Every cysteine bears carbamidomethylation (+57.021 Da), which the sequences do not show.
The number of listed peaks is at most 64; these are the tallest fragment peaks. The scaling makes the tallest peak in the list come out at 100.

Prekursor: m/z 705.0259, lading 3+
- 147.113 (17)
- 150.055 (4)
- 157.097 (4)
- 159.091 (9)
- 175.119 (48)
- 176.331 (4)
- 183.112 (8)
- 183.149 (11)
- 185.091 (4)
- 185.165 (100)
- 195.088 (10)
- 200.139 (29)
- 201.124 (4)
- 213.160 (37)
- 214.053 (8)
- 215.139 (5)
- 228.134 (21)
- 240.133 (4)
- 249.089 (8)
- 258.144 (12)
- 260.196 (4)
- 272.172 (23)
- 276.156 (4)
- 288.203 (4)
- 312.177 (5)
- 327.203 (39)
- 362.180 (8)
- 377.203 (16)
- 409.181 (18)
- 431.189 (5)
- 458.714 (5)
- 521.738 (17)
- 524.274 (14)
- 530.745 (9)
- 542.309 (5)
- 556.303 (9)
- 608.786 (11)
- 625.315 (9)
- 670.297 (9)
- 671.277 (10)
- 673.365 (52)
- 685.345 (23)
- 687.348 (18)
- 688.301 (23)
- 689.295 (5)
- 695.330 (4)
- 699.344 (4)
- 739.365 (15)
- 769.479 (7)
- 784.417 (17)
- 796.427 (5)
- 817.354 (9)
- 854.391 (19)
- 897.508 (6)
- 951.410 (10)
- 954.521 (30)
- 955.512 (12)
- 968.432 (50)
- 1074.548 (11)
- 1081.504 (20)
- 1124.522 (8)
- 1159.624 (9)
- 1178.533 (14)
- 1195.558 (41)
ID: GHLDHEQVGSVGLVEMLHR
Certainty: 0.99
Other contenders: none
Elemental formula: C90H145N29O28S; Calculated monoisotopic mass: 2112.0535 Da; Share of listed intensity explained: 24%; Bonds covered: 12 of 18; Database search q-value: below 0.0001; Protein: WD repeat domain phosphoinositide-interacting protein 4 (Wdr45, Q91VM3); Observed mass: 2112.056 Da; Residues the ladder does not order: G1-H2, L3-E6, G9-S10, M16-L17
Fragment ions: 175.119 y1, 954.521 y8, 685.345 y5, 409.181 b7++, 784.417 y6, 521.738 b10-H2O++, 608.786 b12++, 671.277 b6-H2O, 195.088 b2, 530.745 b10++, 556.303 y4, 817.354 b7, 897.508 y7, 458.714 b8++, 312.177 y2, 689.295 b6, 699.344 prec-NH3+++

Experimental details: The sample was taken from Mus musculus. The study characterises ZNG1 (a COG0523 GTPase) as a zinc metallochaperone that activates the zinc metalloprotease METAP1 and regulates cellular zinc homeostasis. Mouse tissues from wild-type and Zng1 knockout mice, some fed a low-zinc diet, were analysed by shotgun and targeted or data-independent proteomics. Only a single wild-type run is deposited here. The sample: genotype: wild type. Proteolysis was carried out with trypsin. Fragmentation mode: HCD.